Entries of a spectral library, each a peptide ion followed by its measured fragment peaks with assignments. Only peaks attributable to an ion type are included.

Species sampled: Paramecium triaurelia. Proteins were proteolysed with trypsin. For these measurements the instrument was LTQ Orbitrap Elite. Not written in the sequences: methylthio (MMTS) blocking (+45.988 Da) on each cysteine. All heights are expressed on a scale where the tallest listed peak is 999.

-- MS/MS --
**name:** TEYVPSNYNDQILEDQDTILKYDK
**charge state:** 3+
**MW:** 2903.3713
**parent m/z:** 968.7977
M/Z	RelativeIntensity	Ion
1593.825	12	y_13
1480.753	40	y_12
1367.666	26	y_11
1337.649	45	y_22++
1256.118	64	y_21++
1238.625	25	y_10
1206.581	999	y_20++
1197.572	101	y_20-H2O++
1158.054	53	y_19++
1123.600	21	y_9
1114.539	38	y_18++
1057.517	28	y_17++
975.987	20	y_16++
691.268	33	internal PSNYND
493.230	86	b_4
465.235	62	a_4
462.198	12	internal PSNY
425.202	40	y_3
394.160	572	b_3
376.150	15	b_3-H2O
299.135	13	internal PSN
263.139	28	internal YV
235.144	83	internal YV-CO
231.097	420	b_2
203.103	98	a_2
185.092	14	internal PS
136.076	89	imm. Y
Confidence: 99%

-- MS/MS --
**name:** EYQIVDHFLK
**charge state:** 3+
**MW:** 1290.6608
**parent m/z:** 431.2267
M/Z	RelativeIntensity	Ion
871.506	86	y_7
758.421	484	y_6
659.352	583	y_5
544.325	236	y_4
513.246	57	internal DHFL
499.231	110	internal VDHF
491.773	999	y_8-NH3++
436.256	305	y_7++
407.265	157	y_3
400.161	140	internal DHF
379.713	562	y_6++
370.709	58	y_6-H2O++
352.161	67	internal VDH
330.179	185	y_5++
292.129	134	internal YQ
285.132	63	internal HF
275.103	210	b_2-H2O
272.665	82	y_4++
265.118	272	a_2
260.196	87	y_2
253.094	52	internal DH
204.134	92	y_3++
147.113	211	y_1
136.075	422	imm. Y
130.084	87	y_1-NH3
101.070	120	imm. Q
Confidence: 99%